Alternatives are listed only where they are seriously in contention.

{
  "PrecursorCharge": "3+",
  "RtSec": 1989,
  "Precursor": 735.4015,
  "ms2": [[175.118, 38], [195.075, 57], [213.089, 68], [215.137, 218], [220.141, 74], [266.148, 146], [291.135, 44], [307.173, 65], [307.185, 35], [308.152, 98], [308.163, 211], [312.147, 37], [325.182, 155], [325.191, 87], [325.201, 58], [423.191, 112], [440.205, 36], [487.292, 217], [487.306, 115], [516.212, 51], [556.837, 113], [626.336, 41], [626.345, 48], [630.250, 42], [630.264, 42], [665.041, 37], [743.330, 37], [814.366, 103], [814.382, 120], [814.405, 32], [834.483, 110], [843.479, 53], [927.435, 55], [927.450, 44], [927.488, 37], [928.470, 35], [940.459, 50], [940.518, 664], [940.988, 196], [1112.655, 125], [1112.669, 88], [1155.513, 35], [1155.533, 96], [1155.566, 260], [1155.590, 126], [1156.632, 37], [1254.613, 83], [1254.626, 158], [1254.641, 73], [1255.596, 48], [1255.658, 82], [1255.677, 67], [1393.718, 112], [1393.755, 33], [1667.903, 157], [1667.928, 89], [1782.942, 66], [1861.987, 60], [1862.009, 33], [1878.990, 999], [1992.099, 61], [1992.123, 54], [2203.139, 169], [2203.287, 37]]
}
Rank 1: NPLPDVQVNDLRGALDAQLR, 0.90
Modified residues: none
Molecular formula: C94H158N30O31
Monoisotopic mass: 2203.1709 Da
Precursor error: +5.3 ppm
Protein: Solute carrier family 38 member 10 (SLC38A10, Q9HBR0)
Species: Homo sapiens
Order not shown by the fragments: N1-P2, V6-D10, L11-R12, G13-D16, A17-L19
Ions assigned:
y1 +R: 175.118
y4 +AQL: 487.292
y8: 843.479
y10 +LR: 1112.655
y10++: 556.837
y15: 1667.928
y15++: 834.483
y16 +D: 1782.942
y17++ +P: 940.518
y18+++ +L: 665.041
b3 +NPL: 325.191
y17-H2O: 1861.987
b2-NH3: 195.075
b3-H2O: 307.173
b3-NH3: 308.163
Another precursor seems to contribute: REDDNIAIIDVPV [z=2] - y2 215.137, b4 516.212, b5 630.250, b6 743.330, b7 814.382, b8 927.450, b10 1155.566, b11 1254.641

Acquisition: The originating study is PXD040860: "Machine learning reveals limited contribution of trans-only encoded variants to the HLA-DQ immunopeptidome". The sample analysed here came from Homo sapiens. Sample conditions: run type: fraction series; strain: IHW09063; material: HLA-homozygous B lymphoblastoid cells; medium: RPMI with 15% fetal bovine serum and sodium pyruvate; extract: HLA-DQ-bound peptides (SPVL3 antibody affinity eluate); fraction: RP-HPLC fraction 23. Enzyme field: none; sample not digested. Instrument: TripleTOF 5600.